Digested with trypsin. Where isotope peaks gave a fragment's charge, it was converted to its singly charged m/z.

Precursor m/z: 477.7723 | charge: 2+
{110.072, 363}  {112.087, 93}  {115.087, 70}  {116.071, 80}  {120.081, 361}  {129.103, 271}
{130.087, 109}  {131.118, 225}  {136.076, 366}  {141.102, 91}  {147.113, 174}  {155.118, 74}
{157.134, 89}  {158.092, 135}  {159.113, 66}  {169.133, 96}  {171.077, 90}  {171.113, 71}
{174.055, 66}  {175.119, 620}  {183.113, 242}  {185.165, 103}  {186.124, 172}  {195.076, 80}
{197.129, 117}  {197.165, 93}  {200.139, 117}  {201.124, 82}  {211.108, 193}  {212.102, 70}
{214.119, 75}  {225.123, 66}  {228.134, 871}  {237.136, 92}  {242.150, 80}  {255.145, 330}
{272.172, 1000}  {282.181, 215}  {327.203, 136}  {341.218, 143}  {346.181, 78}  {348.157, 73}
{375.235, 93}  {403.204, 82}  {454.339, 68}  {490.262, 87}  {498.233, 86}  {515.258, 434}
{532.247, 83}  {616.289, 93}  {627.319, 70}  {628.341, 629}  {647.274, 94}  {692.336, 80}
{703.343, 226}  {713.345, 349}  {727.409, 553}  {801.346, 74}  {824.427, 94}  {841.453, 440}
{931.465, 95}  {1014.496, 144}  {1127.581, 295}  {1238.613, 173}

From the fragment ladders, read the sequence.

At charge 2+, a precursor m/z of 477.7723 gives a neutral mass of 953.530 Da.

In the y series, reading runs from the C-terminus and begins at water plus a proton (19.018):
y1 175.119: +156.101 = R
y2 272.172: +97.053 = P
y4 515.258: +243.086 = possibly D + Q, or E + N, or G + W
y5 628.341: +113.083 = L/I
y6 727.409: +99.068 = V
y7 841.453: +114.044 = N
Gap between the last y ion and the whole peptide (MH+): 113.08 = L/I

The b series goes from the N-terminus, and its starting value is a proton (1.007):
b2 228.134: +227.127 = possibly A + R, or L/I + N, or Q + V
b3 327.203: +99.069 = V

Putting the steps together: LNVL<gap 243.086>PR. This is not a full sequence. L is written for L/I.

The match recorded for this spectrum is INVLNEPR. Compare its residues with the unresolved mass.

243.086: NE, 243.086 by calculation
Its calculated mass is 953.529 Da, and the precursor gives 953.530.

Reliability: 0.99
Ions assigned:
112.09 → immonium R-NH3
158.09 → y1-NH3
175.12 → y1
186.12 → NV-CO internal
200.14 → a2
211.11 → b2-NH3
214.12 → NV internal
228.13 → b2
255.15 → y2-NH3
272.17 → y2
327.20 → b3
498.23 → y4-NH3
515.26 → y4
628.34 → y5
727.41 → y6
824.43 → y7-NH3
841.45 → y7